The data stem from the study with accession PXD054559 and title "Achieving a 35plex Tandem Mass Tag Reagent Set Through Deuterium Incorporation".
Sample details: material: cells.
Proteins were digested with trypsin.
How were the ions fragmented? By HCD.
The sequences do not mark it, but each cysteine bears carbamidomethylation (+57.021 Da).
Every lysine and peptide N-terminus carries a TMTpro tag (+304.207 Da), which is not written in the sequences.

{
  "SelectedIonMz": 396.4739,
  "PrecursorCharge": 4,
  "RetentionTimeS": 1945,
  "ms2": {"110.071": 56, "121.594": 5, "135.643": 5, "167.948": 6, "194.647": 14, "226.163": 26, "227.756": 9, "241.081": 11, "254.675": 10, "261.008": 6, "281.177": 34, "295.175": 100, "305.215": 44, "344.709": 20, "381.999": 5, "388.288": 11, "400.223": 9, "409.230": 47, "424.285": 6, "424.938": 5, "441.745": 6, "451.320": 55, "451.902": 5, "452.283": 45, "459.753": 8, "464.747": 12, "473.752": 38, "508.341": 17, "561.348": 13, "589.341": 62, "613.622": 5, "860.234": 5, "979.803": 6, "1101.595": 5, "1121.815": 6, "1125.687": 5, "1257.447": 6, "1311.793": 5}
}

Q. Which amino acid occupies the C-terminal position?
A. Lysine, symbol K.

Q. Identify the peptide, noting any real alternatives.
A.
#1 FHVEEEGK (prob. 99%)

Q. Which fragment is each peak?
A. 451.320 -> y_1+, 226.163 -> y_1++, 508.341 -> y_2+, 254.675 -> y_2++, 452.283 -> b_1+, 589.341 -> b_2+, 295.175 -> b_2++, 344.709 -> b_3++, 409.230 -> b_4++, 473.752 -> b_5++, 400.223 -> b_4-H2O++, 464.747 -> b_5-H2O++, 424.285 -> a_1+, 561.348 -> a_2+, 110.071 -> imm(H), 305.215 -> intact tag

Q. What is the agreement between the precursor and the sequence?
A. A theoretical m/z of 396.4735 puts the error at +1.1 ppm.